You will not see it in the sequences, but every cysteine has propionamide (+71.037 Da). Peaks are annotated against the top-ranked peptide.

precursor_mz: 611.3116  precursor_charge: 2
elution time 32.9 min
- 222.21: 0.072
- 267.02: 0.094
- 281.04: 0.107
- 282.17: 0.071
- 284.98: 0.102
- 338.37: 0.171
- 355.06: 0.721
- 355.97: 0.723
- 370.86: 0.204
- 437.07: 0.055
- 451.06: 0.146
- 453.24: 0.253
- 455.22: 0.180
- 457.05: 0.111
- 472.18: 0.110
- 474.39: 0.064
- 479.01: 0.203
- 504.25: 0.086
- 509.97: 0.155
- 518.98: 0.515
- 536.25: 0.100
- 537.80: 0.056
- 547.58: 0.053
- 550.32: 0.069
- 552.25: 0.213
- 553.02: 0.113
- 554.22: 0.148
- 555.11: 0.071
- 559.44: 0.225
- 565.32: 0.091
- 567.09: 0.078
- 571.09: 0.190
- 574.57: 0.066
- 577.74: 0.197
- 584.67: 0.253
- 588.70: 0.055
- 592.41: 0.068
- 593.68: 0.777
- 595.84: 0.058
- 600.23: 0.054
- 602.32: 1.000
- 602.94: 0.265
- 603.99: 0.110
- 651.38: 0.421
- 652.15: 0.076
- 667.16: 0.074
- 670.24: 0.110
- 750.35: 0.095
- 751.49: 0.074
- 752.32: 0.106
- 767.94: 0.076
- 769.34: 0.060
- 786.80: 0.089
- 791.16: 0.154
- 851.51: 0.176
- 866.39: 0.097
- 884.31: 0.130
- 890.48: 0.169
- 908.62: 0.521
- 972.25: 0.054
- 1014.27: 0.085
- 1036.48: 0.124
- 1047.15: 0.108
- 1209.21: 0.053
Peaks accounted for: y2 (338.37) | y3 (453.24) | y4 (552.25) | y5 (651.38) | y6 (750.35) | y7 (851.51) | y8 (908.62) | y9 (1036.48) | y9++ (518.98) | b5 (472.18) | b7 (670.24) | b8 (769.34) | b9 (884.31) | y8-H2O (890.48) | b8-NH3 (752.32) | b9-H2O (866.39) | b5-NH3 or y8++ (455.22) | b6-NH3 or y10++ (554.22) | precursor-H2O++ (602.32)
Top hit: NAQGTVVVDYR
Match probability: 99%
Modified residues: none | Calculated mass: 1220.6149 Da | Cleavages seen: 8 of 10 | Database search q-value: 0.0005 | Residues the ladder does not order: N1-A2, Y10-R11

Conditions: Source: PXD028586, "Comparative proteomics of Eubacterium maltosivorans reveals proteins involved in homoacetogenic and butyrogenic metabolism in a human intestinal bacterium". Sample origin: Eubacterium maltosivorans. Sample details: material: cells; time: late exponential phase. Proteolytic enzyme: trypsin. Spectra were recorded on LTQ Orbitrap using CID fragmentation. Low-resolution MS/MS; allow 0.5 m/z on fragment masses.